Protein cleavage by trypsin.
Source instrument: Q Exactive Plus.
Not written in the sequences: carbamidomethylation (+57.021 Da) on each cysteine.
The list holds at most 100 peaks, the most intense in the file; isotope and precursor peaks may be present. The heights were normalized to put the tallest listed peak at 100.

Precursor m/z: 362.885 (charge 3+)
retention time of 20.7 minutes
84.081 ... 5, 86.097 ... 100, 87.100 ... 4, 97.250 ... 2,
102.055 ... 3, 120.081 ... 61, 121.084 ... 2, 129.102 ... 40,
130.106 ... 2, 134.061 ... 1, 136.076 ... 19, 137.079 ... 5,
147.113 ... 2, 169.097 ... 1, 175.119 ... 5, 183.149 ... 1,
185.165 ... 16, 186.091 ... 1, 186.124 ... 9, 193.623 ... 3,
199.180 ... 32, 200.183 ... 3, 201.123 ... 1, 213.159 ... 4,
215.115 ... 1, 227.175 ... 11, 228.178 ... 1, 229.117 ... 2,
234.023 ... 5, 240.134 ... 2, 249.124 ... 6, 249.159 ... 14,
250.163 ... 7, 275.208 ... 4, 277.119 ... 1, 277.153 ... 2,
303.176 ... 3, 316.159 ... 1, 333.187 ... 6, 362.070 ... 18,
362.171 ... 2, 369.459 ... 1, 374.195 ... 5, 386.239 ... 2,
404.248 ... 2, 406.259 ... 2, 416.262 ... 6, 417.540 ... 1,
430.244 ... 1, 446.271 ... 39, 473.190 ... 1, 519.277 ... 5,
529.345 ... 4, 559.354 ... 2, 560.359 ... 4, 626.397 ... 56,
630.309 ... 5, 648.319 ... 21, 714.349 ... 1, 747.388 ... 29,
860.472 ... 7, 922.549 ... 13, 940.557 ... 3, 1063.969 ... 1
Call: LLIVEDEKK
Assignment confidence: tentative
Alternative assignments: ILIVEDEKK [tentative]
The sequence fits with Ile and with Leu.
Measured neutral mass: 1085.633 Da
Fragment annotation for the leading candidate:
ion	m/z
K-NH3 immonium	84.081
L/I immonium	86.097
L/I immonium+i	87.100
E immonium	102.055
y1-H2O	129.102
y1-H2O+i	130.106
y1	147.113
y3-H2O²⁺	193.623
a2	199.180
a2+i	200.183
b2	227.175
b2+i	228.178
y2	275.208
y6²⁺	374.195
y3-H2O	386.239
y3	404.248
int VEDE	473.190
y4	519.277
y5-H2O	630.309
y5	648.319
y6	747.388
y7	860.472